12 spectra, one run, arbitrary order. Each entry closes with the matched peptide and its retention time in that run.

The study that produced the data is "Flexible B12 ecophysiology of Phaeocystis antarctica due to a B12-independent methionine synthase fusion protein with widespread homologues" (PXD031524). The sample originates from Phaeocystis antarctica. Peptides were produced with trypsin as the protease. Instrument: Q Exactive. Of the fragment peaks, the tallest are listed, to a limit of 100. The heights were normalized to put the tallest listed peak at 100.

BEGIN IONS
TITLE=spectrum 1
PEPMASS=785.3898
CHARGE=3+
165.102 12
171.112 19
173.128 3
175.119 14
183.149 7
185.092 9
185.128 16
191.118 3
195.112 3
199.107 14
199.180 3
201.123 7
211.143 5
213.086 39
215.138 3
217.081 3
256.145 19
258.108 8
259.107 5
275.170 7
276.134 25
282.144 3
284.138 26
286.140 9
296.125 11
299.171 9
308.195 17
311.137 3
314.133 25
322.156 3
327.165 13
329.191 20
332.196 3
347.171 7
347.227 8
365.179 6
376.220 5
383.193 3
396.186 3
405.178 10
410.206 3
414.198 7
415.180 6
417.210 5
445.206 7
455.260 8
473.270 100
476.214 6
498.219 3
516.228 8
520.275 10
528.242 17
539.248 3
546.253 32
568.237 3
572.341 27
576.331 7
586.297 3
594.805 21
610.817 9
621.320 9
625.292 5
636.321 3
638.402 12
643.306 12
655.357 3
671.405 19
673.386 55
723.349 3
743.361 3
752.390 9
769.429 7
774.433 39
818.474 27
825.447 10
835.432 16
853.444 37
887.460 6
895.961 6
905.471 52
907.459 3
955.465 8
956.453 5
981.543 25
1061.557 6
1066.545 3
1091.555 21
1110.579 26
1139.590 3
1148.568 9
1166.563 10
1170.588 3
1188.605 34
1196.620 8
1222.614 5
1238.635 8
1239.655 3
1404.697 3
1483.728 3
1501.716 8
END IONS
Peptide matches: {"TPPSYPPIPDTPWMTPTQSLK": "high"}
Fragment annotation:
mz,ion
171.112,a2
199.107,b2
282.144,internal-PPS
296.125,internal-PDT-H2O
308.195,internal-PPI
314.133,internal-PDT
327.165,internal-PTQ
347.227,y3
365.179,b4-H2O
383.193,b4
414.198,internal-PTQS
415.180,internal-PWM
445.206,internal-PPSY
516.228,internal-TPWM
520.275,internal-PPIPD
528.242,b5-H2O
546.253,b5
576.331,y5
586.297,y10-NH3^2+
594.805,y10^2+
621.320,internal-PPIPDT
625.292,b6-H2O
636.321,y11-H2O^2+
643.306,b6
673.386,y6
774.433,y7
825.447,a8
835.432,b8-H2O
853.444,b8
887.460,y8-H2O
895.961,y16-H2O^2+
905.471,y8
1091.555,y9
1148.568,b11-H2O
1166.563,b11
1170.588,y10-H2O
1188.605,y10
1483.728,y13-H2O
1501.716,y13
RT: 88.6 min

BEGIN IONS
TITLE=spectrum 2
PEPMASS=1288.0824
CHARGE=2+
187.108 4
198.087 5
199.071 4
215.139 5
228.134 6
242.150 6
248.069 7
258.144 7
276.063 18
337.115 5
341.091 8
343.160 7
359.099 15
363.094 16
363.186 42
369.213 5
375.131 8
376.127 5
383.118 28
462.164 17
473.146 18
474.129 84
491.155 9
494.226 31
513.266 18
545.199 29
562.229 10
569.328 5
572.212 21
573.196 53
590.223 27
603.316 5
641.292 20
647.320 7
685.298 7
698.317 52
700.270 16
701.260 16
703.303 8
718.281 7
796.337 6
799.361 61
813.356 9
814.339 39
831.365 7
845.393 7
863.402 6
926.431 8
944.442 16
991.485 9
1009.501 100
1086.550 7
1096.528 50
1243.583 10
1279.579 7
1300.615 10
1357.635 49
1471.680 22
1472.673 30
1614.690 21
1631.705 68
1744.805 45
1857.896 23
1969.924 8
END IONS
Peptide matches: {"QSC[Carbamidomethyl]DVQLLC[Carbamidomethyl]NGGFSPLTGFMSEK": "very high"}
Fragment annotation:
mz,ion
198.087,b2-H2O
199.071,b2-NH3
215.139,internal-LT
228.134,internal-VQ
242.150,internal-QL
248.069,internal-SC[Carbamidomethyl]
258.144,y2-H2O
276.063,internal-C[Carbamidomethyl]D
343.160,internal-DVQ
359.099,b3-NH3
363.094,internal-SC[Carbamidomethyl]D
363.186,y3
369.213,internal-PLTG
375.131,internal-C[Carbamidomethyl]DV
376.127,b3
462.164,internal-SC[Carbamidomethyl]DV
473.146,b4-H2O
474.129,b4-NH3
491.155,b4
494.226,y4
562.229,a5
572.212,b5-H2O
573.196,b5-NH3
590.223,b5
641.292,y5
647.320,internal-PLTGFM
698.317,y6
700.270,b6-H2O
701.260,b6-NH3
718.281,b6
799.361,y7
813.356,b7-H2O
814.339,b7-NH3
831.365,b7
926.431,b8-H2O
944.442,b8
991.485,y9-H2O
1009.501,y9
1096.528,y10
1243.583,y11
1279.579,precursor-NH3^2+
1300.615,y12
1357.635,y13
1471.680,y14
1472.673,y14 iso1
1614.690,y15-NH3
1631.705,y15
1744.805,y16
1857.896,y17
RT: 101.3 min

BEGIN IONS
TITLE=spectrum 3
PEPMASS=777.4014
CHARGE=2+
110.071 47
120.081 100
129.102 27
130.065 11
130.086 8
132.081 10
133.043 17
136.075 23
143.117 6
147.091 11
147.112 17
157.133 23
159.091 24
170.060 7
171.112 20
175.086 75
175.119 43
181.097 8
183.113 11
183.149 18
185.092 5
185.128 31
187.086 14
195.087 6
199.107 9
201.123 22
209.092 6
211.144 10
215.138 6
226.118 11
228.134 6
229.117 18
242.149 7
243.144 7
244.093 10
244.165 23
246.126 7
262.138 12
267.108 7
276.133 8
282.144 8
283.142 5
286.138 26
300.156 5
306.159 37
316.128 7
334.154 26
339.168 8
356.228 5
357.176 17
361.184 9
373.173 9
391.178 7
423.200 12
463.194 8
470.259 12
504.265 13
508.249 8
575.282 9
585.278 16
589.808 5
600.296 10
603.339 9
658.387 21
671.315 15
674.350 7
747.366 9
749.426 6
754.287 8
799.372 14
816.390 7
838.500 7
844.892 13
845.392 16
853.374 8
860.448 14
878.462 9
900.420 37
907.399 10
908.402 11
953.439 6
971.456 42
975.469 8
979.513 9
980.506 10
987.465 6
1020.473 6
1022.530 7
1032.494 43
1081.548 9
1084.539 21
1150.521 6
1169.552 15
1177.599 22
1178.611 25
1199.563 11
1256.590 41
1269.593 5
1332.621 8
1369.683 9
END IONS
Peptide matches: {"LAIGDLATQYFADR": "very high"}
Fragment annotation:
mz,ion
120.081,immonium F
136.075,immonium Y
157.133,a2
175.119,y1
185.128,b2
242.149,internal-AIG
286.138,internal-IGD
300.156,internal-DLA
357.176,internal-AIGD
361.184,y3
470.259,b5
508.249,y4
671.315,y5
799.372,y6
900.420,y7
953.439,y8-H2O
971.456,y8
1084.539,y9
1199.563,y10
1256.590,y11
1369.683,y12
Apparently also in the isolation window: NKIDEFC[Carbamidomethyl]LEPTTFQVLEDK (3+), giving y1 147.112, b2 243.144, y2 262.138, b3 356.228, y3 391.178, y4 504.265, b5 600.296, b6 747.366, y7 878.462, b7 907.399, y8 979.513, b8 1020.473, y10 1177.599
RT: 91.0 min

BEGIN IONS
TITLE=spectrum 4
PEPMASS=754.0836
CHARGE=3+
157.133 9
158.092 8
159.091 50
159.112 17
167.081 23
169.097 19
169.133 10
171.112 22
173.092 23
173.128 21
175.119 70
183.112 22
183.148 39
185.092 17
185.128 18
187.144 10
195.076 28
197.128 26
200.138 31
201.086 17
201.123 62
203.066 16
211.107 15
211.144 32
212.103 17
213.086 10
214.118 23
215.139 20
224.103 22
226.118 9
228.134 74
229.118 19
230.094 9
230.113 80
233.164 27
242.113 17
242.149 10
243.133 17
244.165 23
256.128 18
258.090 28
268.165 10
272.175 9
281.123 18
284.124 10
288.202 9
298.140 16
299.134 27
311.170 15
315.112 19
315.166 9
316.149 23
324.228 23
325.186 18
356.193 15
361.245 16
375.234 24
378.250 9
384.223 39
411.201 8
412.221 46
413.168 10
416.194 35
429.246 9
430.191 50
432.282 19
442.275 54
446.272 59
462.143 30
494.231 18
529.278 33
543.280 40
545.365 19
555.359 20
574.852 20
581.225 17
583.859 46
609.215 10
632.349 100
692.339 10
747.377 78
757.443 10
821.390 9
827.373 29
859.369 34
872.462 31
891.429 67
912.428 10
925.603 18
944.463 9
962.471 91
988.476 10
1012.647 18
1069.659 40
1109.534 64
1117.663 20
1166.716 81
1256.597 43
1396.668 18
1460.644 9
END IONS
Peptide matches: {"TQWLYETTAPGSGLPLLATLK": "high"}
Fragment annotation:
mz,ion
159.091,immonium W
212.103,b2-H2O
213.086,b2-NH3
230.113,b2
361.245,y3
378.250,y7^2+
416.194,b3
432.282,y4
529.278,b4
545.365,y5
574.852,y12-H2O^2+
583.859,y12^2+
692.339,b5
821.390,b6
925.603,y9
1012.647,y10
1069.659,y11
1166.716,y12
RT: 105.0 min

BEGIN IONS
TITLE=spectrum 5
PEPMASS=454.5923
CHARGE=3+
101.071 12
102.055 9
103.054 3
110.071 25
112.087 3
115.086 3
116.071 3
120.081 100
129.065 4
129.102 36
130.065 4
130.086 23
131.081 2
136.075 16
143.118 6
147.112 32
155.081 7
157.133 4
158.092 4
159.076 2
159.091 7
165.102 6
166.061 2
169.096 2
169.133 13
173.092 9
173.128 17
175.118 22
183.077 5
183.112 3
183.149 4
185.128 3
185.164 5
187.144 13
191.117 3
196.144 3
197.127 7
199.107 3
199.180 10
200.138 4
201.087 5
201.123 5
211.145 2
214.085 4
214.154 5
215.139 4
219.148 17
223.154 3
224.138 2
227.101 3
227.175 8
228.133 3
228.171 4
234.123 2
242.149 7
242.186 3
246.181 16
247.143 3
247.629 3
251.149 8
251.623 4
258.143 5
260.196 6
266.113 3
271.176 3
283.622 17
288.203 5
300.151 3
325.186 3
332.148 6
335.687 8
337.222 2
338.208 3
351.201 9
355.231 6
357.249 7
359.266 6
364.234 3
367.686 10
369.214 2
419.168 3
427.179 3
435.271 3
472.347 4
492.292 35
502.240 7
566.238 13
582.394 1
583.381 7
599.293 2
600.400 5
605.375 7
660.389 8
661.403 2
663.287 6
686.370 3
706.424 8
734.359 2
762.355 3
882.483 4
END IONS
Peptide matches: {"FM[Oxidation]RDPVQILVK": "very high"}
Fragment annotation:
mz,ion
101.071,immonium Q
112.087,immonium R-NH3
120.081,immonium F
129.102,y1-H2O
130.086,y1-NH3
147.112,y1
228.171,y2-H2O
246.181,y2
283.622,b4^2+
325.186,internal-PVQ
332.148,b5^2+
355.231,internal-QIL
359.266,y3
419.168,internal-M[Oxidation]RD
472.347,y4
502.240,b4-CH4SO
566.238,b4
583.381,y5-NH3
599.293,b5-CH4SO
600.400,y5
663.287,b5
734.359,a6
762.355,b6
RT: 53.8 min

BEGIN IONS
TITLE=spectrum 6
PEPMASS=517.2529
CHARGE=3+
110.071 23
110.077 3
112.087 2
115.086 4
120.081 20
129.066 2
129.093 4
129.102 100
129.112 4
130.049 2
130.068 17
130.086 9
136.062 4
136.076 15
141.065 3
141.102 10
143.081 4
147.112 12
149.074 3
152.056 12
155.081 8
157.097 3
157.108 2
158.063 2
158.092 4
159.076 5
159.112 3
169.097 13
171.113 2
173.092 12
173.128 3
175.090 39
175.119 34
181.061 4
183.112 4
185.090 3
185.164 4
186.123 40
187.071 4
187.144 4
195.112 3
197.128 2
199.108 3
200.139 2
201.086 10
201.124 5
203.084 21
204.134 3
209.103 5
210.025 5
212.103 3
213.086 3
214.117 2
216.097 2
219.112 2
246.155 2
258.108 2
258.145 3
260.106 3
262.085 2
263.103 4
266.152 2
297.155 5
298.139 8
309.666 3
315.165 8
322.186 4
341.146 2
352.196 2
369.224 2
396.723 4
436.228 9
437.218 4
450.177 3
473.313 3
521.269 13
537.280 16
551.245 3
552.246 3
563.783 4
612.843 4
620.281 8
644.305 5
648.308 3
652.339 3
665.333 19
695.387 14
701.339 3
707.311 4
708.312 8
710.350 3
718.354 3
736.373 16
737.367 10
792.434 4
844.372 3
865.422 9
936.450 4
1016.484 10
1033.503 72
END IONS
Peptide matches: {"MAEGKPAEAQTNFR": "very high"}
Fragment annotation:
mz,ion
112.087,immonium R-NH3
120.081,immonium F
129.112,immonium R
157.108,y1-H2O
158.092,y1-NH3
175.090,a2
175.119,y1
203.084,b2
258.108,internal-AEG
297.155,internal-EGK-H2O
298.139,internal-PAE
315.165,internal-EGK
322.186,y2
436.228,y3
537.280,y4
648.308,y5-NH3
665.333,y5
701.339,y13-NH3^2+
718.354,y6-H2O
736.373,y6
865.422,y7
936.450,y8
1016.484,y9-NH3
1033.503,y9
RT: 25.0 min

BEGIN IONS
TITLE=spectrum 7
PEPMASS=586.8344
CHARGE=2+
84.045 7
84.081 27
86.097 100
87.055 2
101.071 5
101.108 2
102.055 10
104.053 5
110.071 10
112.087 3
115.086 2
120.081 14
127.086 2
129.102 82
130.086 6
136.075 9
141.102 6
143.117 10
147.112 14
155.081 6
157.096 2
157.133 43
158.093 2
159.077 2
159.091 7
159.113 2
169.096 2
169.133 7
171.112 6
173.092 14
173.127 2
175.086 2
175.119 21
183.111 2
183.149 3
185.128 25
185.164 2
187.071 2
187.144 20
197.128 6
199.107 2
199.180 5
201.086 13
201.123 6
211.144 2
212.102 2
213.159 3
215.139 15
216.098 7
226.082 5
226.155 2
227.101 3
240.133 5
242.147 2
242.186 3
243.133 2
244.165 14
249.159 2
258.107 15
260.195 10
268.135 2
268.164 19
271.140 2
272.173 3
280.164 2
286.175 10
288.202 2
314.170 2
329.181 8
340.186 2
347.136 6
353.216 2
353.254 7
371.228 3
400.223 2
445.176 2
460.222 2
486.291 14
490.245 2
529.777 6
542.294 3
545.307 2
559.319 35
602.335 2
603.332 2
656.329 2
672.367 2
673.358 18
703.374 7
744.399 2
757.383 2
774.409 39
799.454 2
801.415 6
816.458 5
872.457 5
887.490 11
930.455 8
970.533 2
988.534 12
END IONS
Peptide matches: {"ALTLTNPSSLR": "very high"}
Fragment annotation:
mz,ion
86.097,immonium L/I
87.055,immonium N
112.087,immonium R-NH3
157.133,a2
158.093,y1-NH3
173.127,internal-SL-CO
175.119,y1
183.111,internal-SL-H2O
185.128,b2
187.144,internal-LT-CO
197.128,internal-LT-H2O
201.123,internal-SL
212.102,internal-NP
215.139,internal-LT
216.098,internal-TN
268.164,b3-H2O
280.164,y5^2+
286.175,b3
288.202,y2
329.181,internal-LTN
542.294,y5-NH3
559.319,y5
656.329,y6-NH3
673.358,y6
757.383,y7-NH3
774.409,y7
887.490,y8
970.533,y9-H2O
988.534,y9
RT: 48.9 min

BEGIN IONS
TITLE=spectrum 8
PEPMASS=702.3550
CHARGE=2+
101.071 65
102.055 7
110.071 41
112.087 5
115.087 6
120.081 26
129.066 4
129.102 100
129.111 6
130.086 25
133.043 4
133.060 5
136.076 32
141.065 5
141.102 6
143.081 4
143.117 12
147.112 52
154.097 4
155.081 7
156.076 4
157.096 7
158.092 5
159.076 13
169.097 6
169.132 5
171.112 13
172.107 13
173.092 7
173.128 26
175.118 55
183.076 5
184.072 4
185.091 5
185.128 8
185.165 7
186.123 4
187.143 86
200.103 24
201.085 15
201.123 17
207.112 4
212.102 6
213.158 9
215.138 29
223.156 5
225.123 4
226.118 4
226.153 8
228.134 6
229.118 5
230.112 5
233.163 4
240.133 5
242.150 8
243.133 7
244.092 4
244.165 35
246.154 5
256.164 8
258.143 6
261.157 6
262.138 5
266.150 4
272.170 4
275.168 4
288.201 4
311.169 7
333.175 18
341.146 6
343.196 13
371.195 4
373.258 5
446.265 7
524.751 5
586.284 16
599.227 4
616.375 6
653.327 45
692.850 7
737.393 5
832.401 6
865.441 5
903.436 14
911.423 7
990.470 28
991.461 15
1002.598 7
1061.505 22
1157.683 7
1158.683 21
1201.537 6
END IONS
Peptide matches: {"TLQASAEEQIADK": "very high"}
Fragment annotation:
mz,ion
101.071,immonium Q
102.055,immonium E
129.102,y1-H2O
130.086,y1-NH3
147.112,y1
187.143,a2
212.102,internal-ASA-H2O
215.138,b2
230.112,internal-ASA
262.138,y2
333.175,y3
343.196,b3
586.284,y11-H2O^2+
832.401,y7
903.436,y8
990.470,y9
1061.505,y10
RT: 38.3 min

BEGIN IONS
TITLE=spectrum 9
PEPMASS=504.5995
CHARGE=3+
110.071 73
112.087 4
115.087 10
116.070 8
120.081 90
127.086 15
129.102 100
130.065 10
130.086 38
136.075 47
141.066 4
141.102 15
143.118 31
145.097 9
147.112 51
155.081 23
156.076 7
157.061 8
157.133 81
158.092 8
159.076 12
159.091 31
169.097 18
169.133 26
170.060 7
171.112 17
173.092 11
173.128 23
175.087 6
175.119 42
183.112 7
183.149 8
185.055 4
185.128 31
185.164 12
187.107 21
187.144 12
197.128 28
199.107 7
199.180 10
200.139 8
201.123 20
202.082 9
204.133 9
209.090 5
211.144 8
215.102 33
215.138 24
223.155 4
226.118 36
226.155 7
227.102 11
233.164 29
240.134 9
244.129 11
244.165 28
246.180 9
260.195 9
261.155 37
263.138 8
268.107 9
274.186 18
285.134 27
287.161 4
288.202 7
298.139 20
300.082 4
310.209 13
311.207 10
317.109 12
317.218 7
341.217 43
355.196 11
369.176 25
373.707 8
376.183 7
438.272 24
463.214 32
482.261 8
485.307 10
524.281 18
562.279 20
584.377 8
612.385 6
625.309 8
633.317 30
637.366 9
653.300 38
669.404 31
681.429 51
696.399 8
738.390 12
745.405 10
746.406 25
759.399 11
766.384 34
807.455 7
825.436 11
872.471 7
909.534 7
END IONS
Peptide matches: {"FHPEAAIIAVSDNK": "very high"}
Fragment annotation:
mz,ion
110.071,immonium H
120.081,immonium F
129.102,y1-H2O
130.086,y1-NH3
147.112,y1
244.129,y2-NH3
261.155,y2
285.134,b2
298.139,internal-PEA
317.109,internal-SDN
369.176,internal-PEAA
373.707,y7^2+
376.183,y3
463.214,y4
482.261,internal-PEAAI
562.279,y5
625.309,a6
633.317,y6
653.300,b6
738.390,a7
746.406,y7
766.384,b7
Apparently also in the isolation window: VDLPVLQPK (2+), giving b2 215.102, y2 244.165, y4 485.307, y5 584.377, y6 681.429, y8 909.534
RT: 56.4 min

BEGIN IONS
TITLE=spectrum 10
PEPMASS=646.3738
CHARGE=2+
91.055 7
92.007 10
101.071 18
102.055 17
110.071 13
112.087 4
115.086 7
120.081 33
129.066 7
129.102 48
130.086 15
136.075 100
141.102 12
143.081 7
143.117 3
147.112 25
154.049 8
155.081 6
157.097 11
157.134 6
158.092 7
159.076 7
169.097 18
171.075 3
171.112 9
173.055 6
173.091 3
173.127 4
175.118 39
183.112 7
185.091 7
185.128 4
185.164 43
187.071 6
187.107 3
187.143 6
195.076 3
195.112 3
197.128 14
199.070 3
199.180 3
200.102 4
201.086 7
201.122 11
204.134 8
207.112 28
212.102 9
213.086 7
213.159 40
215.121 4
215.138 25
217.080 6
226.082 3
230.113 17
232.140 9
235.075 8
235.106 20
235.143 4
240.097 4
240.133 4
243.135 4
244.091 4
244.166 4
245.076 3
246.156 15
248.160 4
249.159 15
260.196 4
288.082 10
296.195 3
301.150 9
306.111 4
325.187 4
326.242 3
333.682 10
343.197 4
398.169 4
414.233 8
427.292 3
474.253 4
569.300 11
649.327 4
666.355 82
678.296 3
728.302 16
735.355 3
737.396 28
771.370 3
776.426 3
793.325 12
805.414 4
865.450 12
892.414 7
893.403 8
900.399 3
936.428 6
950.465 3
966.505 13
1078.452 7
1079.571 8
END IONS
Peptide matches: {"IVLTQAPPPEAR": "very high"}
Fragment annotation:
mz,ion
101.071,immonium Q
102.055,immonium E
112.087,immonium R-NH3
158.092,y1-NH3
175.118,y1
185.164,a2
213.159,b2
246.156,y2
301.150,internal-TQA
325.187,internal-LTQ-H2O
326.242,b3
333.682,y6^2+
343.197,internal-LTQ
414.233,internal-LTQA
427.292,b4
569.300,y5
649.327,y6-NH3
666.355,y6
737.396,y7
865.450,y8
966.505,y9
1079.571,y10
RT: 35.7 min

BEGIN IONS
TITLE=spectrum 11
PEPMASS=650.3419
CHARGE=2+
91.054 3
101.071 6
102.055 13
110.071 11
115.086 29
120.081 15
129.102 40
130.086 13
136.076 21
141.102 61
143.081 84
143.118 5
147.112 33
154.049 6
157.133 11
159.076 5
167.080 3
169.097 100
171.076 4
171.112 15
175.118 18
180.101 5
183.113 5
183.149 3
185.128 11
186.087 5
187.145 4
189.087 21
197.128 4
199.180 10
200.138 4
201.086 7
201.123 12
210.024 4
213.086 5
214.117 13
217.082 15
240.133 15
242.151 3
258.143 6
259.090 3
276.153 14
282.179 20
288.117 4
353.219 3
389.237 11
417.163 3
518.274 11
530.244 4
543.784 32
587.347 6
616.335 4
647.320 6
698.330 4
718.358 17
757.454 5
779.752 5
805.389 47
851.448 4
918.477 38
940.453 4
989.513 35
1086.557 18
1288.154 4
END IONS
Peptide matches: {"AAAPALSAEELEK": "very high"}
Fragment annotation:
mz,ion
102.055,immonium E
115.086,a2
129.102,y1-H2O
130.086,y1-NH3
141.102,internal-AP-CO
143.081,b2
147.112,y1
157.133,internal-AL-CO
159.076,internal-SA
169.097,internal-AP
183.113,internal-LS-H2O
185.128,internal-AL
201.086,internal-AE
201.123,internal-LS
214.117,b3
240.133,internal-AAP
258.143,y2-H2O
259.090,internal-EE
276.153,y2
282.179,internal-PAL
288.117,internal-SAE
353.219,internal-APAL
389.237,y3
518.274,y4
543.784,y10^2+
647.320,y5
718.358,y6
805.389,y7
918.477,y8
989.513,y9
1086.557,y10
RT: 43.1 min

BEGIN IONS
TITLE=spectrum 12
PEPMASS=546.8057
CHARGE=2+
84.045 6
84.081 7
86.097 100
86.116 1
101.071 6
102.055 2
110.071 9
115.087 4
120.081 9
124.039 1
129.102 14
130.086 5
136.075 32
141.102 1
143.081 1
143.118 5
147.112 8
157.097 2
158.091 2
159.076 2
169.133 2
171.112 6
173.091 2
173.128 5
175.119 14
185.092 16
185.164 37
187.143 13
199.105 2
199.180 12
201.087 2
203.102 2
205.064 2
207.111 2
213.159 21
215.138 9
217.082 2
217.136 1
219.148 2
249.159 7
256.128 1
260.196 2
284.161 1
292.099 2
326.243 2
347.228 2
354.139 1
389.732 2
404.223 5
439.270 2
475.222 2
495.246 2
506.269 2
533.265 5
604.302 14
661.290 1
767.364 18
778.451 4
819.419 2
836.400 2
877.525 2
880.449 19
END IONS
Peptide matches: {"VIIYAETQR": "very high"}
Fragment annotation:
mz,ion
84.045,immonium E-H2O
86.097,immonium L/I
101.071,immonium Q
102.055,immonium E
136.075,immonium Y
158.091,y1-NH3
173.091,internal-AE-CO
175.119,y1
185.164,a2
201.087,internal-AE
213.159,b2
326.243,b3
404.223,y3
533.265,y4
604.302,y5
767.364,y6
880.449,y7
RT: 32.5 min